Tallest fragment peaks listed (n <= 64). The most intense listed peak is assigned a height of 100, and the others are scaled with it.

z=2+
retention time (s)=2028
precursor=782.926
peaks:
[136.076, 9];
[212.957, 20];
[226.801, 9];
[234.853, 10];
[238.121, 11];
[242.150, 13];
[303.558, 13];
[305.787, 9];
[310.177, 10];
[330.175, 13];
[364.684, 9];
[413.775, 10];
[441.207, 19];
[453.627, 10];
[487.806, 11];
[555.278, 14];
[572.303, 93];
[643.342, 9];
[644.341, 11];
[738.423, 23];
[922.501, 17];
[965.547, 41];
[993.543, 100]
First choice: LQTRPAAPSAPGTGQL [probable]
Formula: C67H113N21O22
Calculated mass: 1563.8369 Da
Share of listed intensity explained: 70%
Backbone bonds with an ion: 4 of 15
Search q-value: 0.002
Species: Bos taurus
Measured neutral mass: 1563.837 Da
Stretches of unproven order: L1-Q2, T3-A7, P8-S9, P11-L16
Identified fragments:
993.543  b_10
572.303  y_6
965.547  a_10
738.423  b_7
441.207  int(PGTGQ)
922.501  b_9
555.278  y_6-17
242.150  b_2
644.341  b_14-18^2
643.342  y_7

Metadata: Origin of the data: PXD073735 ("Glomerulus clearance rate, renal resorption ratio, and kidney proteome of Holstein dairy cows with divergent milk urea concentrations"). The analysed material came from Bos taurus. Conditions of this sample: strain: German Holstein; material: kidney cortex and medulla; medium: total mixed ration, 15% crude protein. The digestion used trypsin. Tandem mass spectra were obtained on Q Exactive HF.